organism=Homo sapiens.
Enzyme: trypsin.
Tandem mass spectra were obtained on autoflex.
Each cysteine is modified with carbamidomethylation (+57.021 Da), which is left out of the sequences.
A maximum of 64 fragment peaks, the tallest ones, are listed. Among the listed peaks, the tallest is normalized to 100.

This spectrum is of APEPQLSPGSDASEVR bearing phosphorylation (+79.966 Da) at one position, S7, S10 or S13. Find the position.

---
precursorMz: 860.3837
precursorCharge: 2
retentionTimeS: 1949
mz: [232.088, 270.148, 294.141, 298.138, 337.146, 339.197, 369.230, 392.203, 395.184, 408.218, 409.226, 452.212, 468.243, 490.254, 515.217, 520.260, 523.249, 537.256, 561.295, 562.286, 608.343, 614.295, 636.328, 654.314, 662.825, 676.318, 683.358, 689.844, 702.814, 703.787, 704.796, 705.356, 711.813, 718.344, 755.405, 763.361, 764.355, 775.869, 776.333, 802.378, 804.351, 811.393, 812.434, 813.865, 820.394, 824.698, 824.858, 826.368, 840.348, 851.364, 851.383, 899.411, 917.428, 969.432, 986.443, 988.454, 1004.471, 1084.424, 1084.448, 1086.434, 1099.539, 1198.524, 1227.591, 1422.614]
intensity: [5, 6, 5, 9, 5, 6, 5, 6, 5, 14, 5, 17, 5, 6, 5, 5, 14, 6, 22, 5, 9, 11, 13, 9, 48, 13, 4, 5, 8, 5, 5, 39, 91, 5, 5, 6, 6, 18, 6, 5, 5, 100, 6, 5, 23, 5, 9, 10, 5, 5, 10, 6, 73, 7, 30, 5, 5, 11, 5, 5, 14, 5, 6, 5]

The evidence from y7 at 763.361 and y9 at 917.428 fits S7 and not S10. Supporting ion data: y5 at 561.295, y6 at 676.318 and y9 at 917.428. Fit: S7, not S13. Modification site S7, peptide APEPQLS(ph)PGSDASEVR.

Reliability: 0.99
Peak identities:
298.138 b3
452.212 internal PEPQ
468.243 internal EPQL
490.254 y4
523.249 b5
561.295 y5
614.295 y12-H3PO4²⁺
636.328 b6
662.825 y13-H3PO4²⁺
676.318 y6
702.814 y13-H2O²⁺
705.356 b7-H3PO4
711.813 y13²⁺
763.361 y7
775.869 y15-H3PO4²⁺
776.333 y14²⁺
811.393 parent-H3PO4²⁺
824.858 y15²⁺
851.364 parent-H2O²⁺
899.411 y9-H2O
917.428 y9
986.443 y10-H3PO4
1084.424 y10
1099.539 y11-H3PO4
1227.591 y12-H3PO4
1422.614 y13